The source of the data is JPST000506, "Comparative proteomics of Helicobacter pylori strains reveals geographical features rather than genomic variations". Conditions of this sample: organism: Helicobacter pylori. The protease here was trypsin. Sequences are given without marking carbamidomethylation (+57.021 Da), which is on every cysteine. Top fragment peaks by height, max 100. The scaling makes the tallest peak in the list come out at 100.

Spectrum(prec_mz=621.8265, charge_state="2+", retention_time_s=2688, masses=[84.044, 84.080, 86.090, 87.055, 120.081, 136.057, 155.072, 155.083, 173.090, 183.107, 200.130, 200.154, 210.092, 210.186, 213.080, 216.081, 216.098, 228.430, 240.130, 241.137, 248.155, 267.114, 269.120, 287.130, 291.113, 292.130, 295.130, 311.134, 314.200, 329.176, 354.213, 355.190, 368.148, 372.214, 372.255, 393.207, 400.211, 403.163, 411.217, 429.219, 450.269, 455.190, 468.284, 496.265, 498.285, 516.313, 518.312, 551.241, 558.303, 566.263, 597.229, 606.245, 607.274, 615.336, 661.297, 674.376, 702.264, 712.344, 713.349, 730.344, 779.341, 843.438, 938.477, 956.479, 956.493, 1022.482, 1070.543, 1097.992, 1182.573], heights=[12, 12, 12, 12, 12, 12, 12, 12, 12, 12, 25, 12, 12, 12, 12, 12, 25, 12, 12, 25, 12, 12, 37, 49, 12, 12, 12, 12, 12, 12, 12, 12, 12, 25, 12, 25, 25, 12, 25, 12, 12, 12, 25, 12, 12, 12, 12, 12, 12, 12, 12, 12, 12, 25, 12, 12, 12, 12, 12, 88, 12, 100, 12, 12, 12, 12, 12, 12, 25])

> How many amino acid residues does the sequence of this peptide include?
11 amino acid residues.

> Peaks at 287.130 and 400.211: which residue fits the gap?
Observed 113.081, residue mass 113.084, matched to leucine or isoleucine (L/I).

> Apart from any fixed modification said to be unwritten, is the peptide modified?
Yes, the peptide has deamidation on N6.

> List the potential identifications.
ATNILN[+0.9840]GFYTK (strong)

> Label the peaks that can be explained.
843.438 -> y7; 730.344 -> y6; 287.130 -> b3; 269.120 -> b3-H2O; 393.207 -> y3-H2O; 400.211 -> b4; 411.217 -> y3; 84.080 -> imm K-NH3; 87.055 -> imm N; 120.081 -> imm F; 155.083 -> b2-H2O; 173.090 -> b2; 248.155 -> y2; 496.265 -> b5-NH3; 558.303 -> y4; 712.344 -> y6-H2O; 938.477 -> y8-H2O; 956.493 -> y8; 1070.543 -> y9

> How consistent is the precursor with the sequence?
The calculated m/z is 621.8219, so the error is +7.4 ppm.

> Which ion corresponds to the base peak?
That peak, m/z 843.438, is y7: the last 7 residues (LNGFYTK), charge 1+.

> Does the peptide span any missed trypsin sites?
No, none.